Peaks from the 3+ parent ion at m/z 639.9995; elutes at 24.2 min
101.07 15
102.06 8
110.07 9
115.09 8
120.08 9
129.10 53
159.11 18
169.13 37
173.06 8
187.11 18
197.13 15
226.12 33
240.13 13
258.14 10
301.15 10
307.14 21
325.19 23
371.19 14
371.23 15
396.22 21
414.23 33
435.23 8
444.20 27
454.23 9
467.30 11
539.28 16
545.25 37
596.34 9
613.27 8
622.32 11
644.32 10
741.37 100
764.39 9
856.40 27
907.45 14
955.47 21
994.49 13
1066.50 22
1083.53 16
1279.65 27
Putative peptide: (carb)-EKLPQPVQVDPVTHC(cam)K [0.80]
Neutral mass: 1916.977 Da
Peak annotations:
101.07: imm(Q)
102.06: imm(E)
110.07: imm(H)
129.10: y1-H2O
169.13: int(PV-CO)
173.06: b1
197.13: int(PV)
226.12: int(PQ)
301.15: b2
307.14: y2
325.19: int(QPV)
371.19: y6(2+)
396.22: b3-H2O
414.23: b3
435.23: int(PVTH)
444.20: y3
467.30: int(KLPQ)
539.28: int(PVQVD)
545.25: y4
622.32: b5-NH3
644.32: y5
741.37: y6
856.40: y7
955.47: y8
1066.50: y9-NH3
1083.53: y9
1279.65: y11

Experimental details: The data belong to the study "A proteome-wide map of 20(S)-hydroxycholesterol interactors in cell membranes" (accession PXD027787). Sample: Mus musculus. Sample conditions: strain: NIH3T3; material: cell lysate; extract: biotinylated 20(S)-hydroxycholesterol probe pulldown. Proteins were digested with trypsin. Fragmentation: HCD.